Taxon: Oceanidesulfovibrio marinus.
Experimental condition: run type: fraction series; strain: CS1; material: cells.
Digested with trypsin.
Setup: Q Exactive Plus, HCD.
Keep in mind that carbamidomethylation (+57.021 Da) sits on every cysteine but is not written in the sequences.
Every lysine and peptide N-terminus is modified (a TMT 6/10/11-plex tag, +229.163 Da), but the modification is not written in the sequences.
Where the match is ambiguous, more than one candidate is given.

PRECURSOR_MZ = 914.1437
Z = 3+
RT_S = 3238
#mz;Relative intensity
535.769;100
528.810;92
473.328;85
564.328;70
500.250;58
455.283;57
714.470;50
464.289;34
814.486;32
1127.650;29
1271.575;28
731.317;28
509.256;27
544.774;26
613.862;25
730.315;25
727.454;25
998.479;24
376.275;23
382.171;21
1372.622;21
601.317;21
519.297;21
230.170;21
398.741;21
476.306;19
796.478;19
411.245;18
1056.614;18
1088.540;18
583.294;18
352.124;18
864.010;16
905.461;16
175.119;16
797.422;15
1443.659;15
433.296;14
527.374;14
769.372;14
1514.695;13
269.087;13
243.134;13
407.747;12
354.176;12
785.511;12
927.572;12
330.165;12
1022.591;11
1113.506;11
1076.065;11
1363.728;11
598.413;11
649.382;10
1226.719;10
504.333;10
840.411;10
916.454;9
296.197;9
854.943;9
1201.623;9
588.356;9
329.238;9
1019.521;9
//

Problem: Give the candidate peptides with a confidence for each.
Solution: ALIAESLEAVAATGTDGTAWGDVHR
Estimated probability: 99%

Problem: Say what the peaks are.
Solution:
| m/z | ion |
|---|---|
| 175.119 | y1 |
| 230.170 | intact tag |
| 330.165 | int(ESL) |
| 411.245 | y3 |
| 527.374 | b3 |
| 583.294 | y5 |
| 598.413 | b4 |
| 727.454 | b5 |
| 769.372 | y6 |
| 796.478 | b6-H2O |
| 814.486 | b6 |
| 840.411 | y7 |
| 927.572 | b7 |
| 998.479 | y9 |
| 1056.614 | b8 |
| 1113.506 | y10 |
| 1127.650 | b9 |
| 1226.719 | b10 |
| 1271.575 | y12 |
| 1372.622 | y13 |
| 1443.659 | y14 |
| 1514.695 | y15 |
Probably co-isolated: STTPDGQTALLSVIDITDGNATLDGNHPLAGK, 4+, precursor 913.49. Ions: y1 376.275, y2 433.296, y3 504.333, b3 519.297, y5 714.470, b7 916.454, y8 1022.591, b9 1088.540, b10 1201.623